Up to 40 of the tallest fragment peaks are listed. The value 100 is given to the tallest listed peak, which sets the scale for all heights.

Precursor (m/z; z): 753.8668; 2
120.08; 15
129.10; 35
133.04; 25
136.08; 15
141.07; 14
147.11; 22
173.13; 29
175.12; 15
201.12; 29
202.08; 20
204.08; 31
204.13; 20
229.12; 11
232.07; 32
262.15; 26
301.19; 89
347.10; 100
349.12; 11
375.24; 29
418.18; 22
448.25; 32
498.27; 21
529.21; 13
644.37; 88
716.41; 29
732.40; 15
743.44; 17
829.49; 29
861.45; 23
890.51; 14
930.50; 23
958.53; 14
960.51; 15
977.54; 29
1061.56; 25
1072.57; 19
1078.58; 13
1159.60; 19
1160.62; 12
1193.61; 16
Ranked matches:
1. C[Carbamidomethyl]ADVTVEGQVFPGK	0.99
Modified residues: carbamidomethylation on C1
Chemical formula: C65H103N17O22S
Matched intensity: 54%
Residues the ladder does not order: C1-A2, G8-V10
Fragment annotation: 120.08 (immonium F); 129.10 (y1-H2O+); 133.04 (a1+); 147.11 (y1+); 173.13 (int(VT-CO)); 201.12 (int(VT)); 204.08 (a2+); 204.13 (y2+); 229.12 (int(VE)); 232.07 (b2+); 301.19 (y3+); 347.10 (b3+); 448.25 (y4+); 529.21 (b5-H2O+); 732.40 (y7+); 861.45 (y8+); 960.51 (y9+); 1061.56 (y10+); 1160.62 (y11+)

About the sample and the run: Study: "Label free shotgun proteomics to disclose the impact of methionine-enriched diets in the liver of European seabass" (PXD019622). This sample is of Dicentrarchus labrax origin. Sample conditions: material: liver; time: 85 days of feeding. The peptides come from proteins digested with trypsin. The measurements were made on Q Exactive.